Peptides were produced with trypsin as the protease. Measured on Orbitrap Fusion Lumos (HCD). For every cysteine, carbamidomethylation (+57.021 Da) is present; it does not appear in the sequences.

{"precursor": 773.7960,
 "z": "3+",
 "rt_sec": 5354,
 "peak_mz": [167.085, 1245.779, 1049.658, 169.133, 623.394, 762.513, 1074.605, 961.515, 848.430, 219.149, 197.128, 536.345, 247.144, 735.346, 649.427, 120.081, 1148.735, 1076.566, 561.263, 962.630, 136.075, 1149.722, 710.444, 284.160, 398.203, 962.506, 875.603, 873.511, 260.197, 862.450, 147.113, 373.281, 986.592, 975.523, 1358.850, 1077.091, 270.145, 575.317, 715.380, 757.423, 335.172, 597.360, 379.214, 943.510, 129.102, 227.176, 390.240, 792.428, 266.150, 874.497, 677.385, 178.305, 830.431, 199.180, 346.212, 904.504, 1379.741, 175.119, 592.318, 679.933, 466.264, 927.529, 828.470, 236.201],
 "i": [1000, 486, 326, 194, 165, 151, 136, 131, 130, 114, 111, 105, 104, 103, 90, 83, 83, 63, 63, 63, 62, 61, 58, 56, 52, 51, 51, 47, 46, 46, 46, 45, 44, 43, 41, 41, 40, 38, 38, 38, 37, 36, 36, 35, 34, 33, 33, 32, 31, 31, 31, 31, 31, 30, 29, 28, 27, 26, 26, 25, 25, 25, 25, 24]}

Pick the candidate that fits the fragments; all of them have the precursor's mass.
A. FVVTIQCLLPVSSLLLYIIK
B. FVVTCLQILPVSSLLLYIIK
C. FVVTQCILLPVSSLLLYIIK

FVVTQCILLPVSSLLLYIIK, candidate C. Matched b and y fragment ions: 19 for A, 19 for B and 21 for C.

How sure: 0.99
Labelled peaks: 1245.779 y11; 1049.658 y9; 169.133 PV-CO internal; 623.394 y11(2+); 762.513 y6; 1074.605 b9; 961.515 b8; 848.430 b7; 219.149 a2; 197.128 PV internal; 536.345 y4; 247.144 b2; 735.346 b6; 649.427 y5; 120.081 immonium F; 1148.735 y10; 962.630 y8; 136.075 immonium Y; 284.160 PVS internal; 875.603 y7; 260.197 y2; 147.113 y1; 373.281 y3; 1358.850 y12; 575.317 b5; 597.360 PVSSLL internal; 943.510 b8-H2O; 129.102 y1-H2O; 227.176 IL internal; 390.240 LLY internal; 266.150 PVS-H2O internal; 830.431 b7-H2O; 199.180 IL-CO internal; 346.212 b3; 679.933 y12(2+)